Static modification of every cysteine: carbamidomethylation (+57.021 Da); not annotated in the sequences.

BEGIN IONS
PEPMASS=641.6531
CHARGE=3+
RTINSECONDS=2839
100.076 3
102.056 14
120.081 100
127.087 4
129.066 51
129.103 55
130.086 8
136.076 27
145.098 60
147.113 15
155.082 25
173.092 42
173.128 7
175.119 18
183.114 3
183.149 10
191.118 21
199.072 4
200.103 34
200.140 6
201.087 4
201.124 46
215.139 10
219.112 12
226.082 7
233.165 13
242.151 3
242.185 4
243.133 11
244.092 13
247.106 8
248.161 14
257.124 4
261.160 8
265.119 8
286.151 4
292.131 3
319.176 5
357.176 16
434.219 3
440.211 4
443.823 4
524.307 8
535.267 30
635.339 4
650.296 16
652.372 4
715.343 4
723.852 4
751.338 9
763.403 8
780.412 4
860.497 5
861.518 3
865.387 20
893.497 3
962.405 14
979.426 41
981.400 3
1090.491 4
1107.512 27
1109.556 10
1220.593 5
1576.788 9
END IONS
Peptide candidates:
#1 GAAFLENLKNNTDTMQR (almost certain)
Modified residues: none
Molecular formula: C80H131N25O28S
Monoisotopic mass: 1921.9316 Da
Precursor mass error: +3.0 ppm
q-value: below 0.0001
Protein match: MinD/ParA family protein (FUT82_06140, A0A0B7GVC9)
Observed mass: 1921.937 Da
Assignments:
Imm-E: 102.056
Imm-F: 120.081
b2: 129.066
y1: 175.119
AF-28 internal: 191.118
b3: 200.103
LE-28 internal: 215.139
AF internal: 219.112
EN-18 internal: 226.082
FL-28 internal: 233.165
LK internal: 242.185
LE internal: 243.133
EN internal: 244.092
FL internal: 261.160
y2-17: 286.151
LEN internal: 357.176
y3: 434.219
y4: 535.267
y5: 650.296
y6: 751.338
y7: 865.387
y8-17: 962.405
y8: 979.426
y9-17: 1090.491
y9: 1107.512
y10: 1220.593
y13: 1576.788

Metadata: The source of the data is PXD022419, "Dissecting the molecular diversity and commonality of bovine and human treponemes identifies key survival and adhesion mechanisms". Recorded for this sample: material: cell pellet. Digestion was done with trypsin. What were the spectra measured on? Q Exactive.